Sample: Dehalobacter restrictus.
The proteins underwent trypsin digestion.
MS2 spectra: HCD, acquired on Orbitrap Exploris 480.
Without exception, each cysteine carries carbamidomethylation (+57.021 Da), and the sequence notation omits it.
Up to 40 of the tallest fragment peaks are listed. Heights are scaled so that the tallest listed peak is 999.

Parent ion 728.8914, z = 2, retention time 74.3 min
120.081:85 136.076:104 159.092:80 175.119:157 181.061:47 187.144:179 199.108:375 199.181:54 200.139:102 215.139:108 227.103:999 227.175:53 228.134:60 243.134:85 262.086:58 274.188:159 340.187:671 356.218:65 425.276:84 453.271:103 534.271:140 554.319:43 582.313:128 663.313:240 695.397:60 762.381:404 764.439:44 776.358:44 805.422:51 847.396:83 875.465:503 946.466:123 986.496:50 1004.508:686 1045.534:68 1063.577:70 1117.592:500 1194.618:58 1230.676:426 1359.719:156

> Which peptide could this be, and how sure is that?
PELLELVEMEVR
P(correct): 99%
Alternative assignments: none close

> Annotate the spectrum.
227.103: b(2)
1004.508: y(8)
340.187: b(3)
875.465: y(7)
1117.592: y(9)
1230.676: y(10)
762.381: y(6)
199.108: a(2)
663.313: y(5)
274.188: y(2)
175.119: y(1)
1359.719: y(11)
534.271: y(4)
582.313: b(5)
215.139: int. EL-CO
453.271: b(4)
243.134: int. EL
425.276: a(4)
356.218: int. ELL
695.397: b(6)
199.181: int. LL-CO
227.175: int. LL
986.496: y(8)-H2O
554.319: a(5)

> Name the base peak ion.
What appears at m/z 227.103 is b(2), namely the first 2 residues (PE), charge 1+.